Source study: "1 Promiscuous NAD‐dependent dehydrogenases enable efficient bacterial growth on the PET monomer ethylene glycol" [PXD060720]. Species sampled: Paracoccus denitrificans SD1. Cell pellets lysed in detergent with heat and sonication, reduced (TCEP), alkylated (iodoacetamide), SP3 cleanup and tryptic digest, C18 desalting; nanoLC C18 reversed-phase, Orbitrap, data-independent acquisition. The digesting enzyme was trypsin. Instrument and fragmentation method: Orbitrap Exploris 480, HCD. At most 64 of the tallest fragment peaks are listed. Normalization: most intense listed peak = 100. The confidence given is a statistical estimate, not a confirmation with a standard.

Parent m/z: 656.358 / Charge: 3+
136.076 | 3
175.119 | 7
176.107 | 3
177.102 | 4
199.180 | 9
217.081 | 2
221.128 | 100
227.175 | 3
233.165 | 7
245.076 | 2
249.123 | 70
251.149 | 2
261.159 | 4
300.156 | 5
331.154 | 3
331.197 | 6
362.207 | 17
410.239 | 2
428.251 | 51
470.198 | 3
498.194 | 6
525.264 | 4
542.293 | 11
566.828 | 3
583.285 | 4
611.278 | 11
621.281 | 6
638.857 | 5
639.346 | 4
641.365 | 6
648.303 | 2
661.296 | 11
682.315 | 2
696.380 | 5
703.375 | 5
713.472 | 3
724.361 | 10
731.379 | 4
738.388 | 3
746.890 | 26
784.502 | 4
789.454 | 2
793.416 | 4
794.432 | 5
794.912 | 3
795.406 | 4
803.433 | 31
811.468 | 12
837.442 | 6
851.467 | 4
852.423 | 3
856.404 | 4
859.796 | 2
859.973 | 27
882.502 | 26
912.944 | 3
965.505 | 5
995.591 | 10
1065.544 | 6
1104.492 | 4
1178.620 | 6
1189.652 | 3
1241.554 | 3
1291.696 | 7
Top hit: TFILSESGHIAGIVNPPSK, high
Monoisotopic mass: 1966.0524 Da | Share of listed intensity explained: 72% | Bonds covered: 13 of 18 | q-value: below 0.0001 | Source protein: Poly(R)-hydroxyalkanoic acid synthase, class I (Pden_0958, A1B0M5) | Protein positions: 688-706 | Neutral mass: 1966.052 Da | Order not fixed by the main ion series: T1-F2, S7-G8, G12-I13, P17-K19
Fragment assignments: 199.180 internal IL-28, 217.081 internal SE, 221.128 a2, 227.175 internal IL, 233.165 internal FI-28, 249.123 b2, 251.149 internal HI, 261.159 internal FI, 331.197 y3, 362.207 b3, 410.239 y4-18, 428.251 y4, 525.264 y5-17, 542.293 y5, 566.828 y11^2+, 638.857 y13^2+, 641.365 y6, 703.375 y14^2+, 746.890 y15^2+, 794.912 y16-17^2+, 803.433 y16^2+, 811.468 y8, 851.467 y17-17^2+, 859.973 y17^2+, 882.502 y9, 995.591 y10